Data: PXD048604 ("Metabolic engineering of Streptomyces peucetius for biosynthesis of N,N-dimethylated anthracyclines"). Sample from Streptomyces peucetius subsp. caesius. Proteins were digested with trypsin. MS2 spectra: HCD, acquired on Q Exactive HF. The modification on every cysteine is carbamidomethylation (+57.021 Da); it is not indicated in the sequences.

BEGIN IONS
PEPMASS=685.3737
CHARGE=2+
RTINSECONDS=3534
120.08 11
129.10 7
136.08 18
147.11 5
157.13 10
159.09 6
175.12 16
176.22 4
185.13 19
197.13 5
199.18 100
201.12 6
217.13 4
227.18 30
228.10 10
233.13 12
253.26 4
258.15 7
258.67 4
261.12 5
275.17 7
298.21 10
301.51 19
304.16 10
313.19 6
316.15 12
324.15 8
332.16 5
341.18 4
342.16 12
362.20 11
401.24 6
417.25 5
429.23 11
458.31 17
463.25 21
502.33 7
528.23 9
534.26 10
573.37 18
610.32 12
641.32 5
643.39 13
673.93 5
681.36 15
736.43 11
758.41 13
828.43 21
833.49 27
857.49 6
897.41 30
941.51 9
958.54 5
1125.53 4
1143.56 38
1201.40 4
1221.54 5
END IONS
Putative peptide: IISDIFAFTSQK
Confidence in the match: 0.99
Mods: none
Theoretical neutral mass: 1368.7289 Da
Precursor error: +2.9 ppm
Explained intensity: 47%
Bond coverage: 9 of 11
Species: Streptomyces peucetius
Neutral mass: 1368.733 Da
Order not shown by the fragments: S3-D4
Peak identities:
* 147.11 = y1
* 275.17 = y2
* 362.20 = y3
* 463.25 = y4
* 610.32 = y5
* 681.36 = y6
* 341.18 = y6++
* 828.43 = y7
* 941.51 = y8
* 1143.56 = y10
* 227.18 = b2
* 429.23 = b4
* 129.10 = y1-H2O
* 258.15 = y2-NH3
* 199.18 = a2
* 401.24 = a4
* 201.12 = int. IS
* 316.15 = int. ISD
* 120.08 = imm(F)